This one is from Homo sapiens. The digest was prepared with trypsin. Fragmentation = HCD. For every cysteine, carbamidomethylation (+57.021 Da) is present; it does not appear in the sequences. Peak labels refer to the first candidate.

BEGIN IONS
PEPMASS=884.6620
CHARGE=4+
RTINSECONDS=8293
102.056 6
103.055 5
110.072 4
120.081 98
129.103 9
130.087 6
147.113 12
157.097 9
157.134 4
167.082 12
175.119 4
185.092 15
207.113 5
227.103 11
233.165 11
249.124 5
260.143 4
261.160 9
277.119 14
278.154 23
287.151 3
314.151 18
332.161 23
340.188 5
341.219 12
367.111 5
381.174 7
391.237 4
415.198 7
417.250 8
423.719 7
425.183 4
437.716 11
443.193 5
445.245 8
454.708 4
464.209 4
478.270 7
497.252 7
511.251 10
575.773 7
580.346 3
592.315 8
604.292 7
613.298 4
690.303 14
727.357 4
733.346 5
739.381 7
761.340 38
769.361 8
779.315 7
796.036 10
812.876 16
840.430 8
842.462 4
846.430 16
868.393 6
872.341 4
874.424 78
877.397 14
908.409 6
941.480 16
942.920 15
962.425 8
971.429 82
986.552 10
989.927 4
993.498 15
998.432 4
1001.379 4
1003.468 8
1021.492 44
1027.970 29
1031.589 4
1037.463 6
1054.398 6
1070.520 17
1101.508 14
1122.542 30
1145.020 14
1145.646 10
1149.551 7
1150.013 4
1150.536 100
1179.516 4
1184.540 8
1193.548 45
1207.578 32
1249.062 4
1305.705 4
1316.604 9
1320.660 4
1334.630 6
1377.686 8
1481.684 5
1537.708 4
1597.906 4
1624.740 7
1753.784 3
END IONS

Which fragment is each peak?
y1+ at 147.113, y2+ at 278.154, y3+ at 391.237, y4+ at 478.270, y5+ at 592.315, y6+ at 739.381, y7+ at 840.430, y8+ at 941.480, y9+ at 1070.520, y10+ at 1207.578, y10++ at 604.292, y11+ at 1320.660, y12+ at 1377.686, y13+ at 1537.708, y13++ at 769.361, y14+ at 1624.740, y14++ at 812.876, y15+ at 1753.784, y15++ at 877.397, y16++ at 942.920, y17++ at 971.429, y18++ at 1027.970, y19++ at 1101.508, y20++ at 1145.020, y21++ at 1193.548, y21+++ at 796.036, b3+ at 464.209, b5+ at 690.303, b6+ at 761.340, b6++ at 381.174, b7+ at 874.424, b7++ at 437.716, b8+ at 1021.492, b8++ at 511.251, b9+ at 1150.536, b9++ at 575.773, b11+ at 1334.630, b12+ at 1481.684, y1-H2O+ at 129.103, y1-NH3+ at 130.087, y2-H2O+ at 260.143, y15-H2O++ at 868.393, y17-H2O++ at 962.425, y21-H2O++ at 1184.540, y22-H2O++ at 1249.062, b2-NH3+ at 287.151, b11-H2O+ at 1316.604, a6+ at 733.346, a7+ at 846.430, a8+ at 993.498, a9+ at 1122.542, internal-PS-CO at 157.097, internal-PS-H2O at 167.082, internal-PS at 185.092, internal-PE at 227.103, internal-LF-CO at 233.165, internal-TF at 249.124, internal-LF at 261.160, internal-FQ(deam) at 277.119, internal-PSF-H2O at 314.151, internal-PSF at 332.161, internal-PSFL at 445.245, imm. E at 102.056, imm. H at 110.072, imm. F at 120.081

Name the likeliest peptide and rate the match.
FRCPEALFQ(deam)PSFLGMESCGIHETTFNSIMK [near certain, 99%]

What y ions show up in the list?
y1, y2, y3, y4, y5, y6, y7, y8, y9, y10, y11, y12, y13, y14, y15, y16, y17, y18, y19, y20 and y21.

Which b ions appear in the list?
b3, b5, b6, b7, b8, b9, b11 and b12.

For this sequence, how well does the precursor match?
The m/z should be 884.6593 in theory, so the error is +3.1 ppm.

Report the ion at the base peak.
m/z: 1150.536 | Ion: b9+ | Description: the first 9 residues (FRCPEALFQ), charge 1+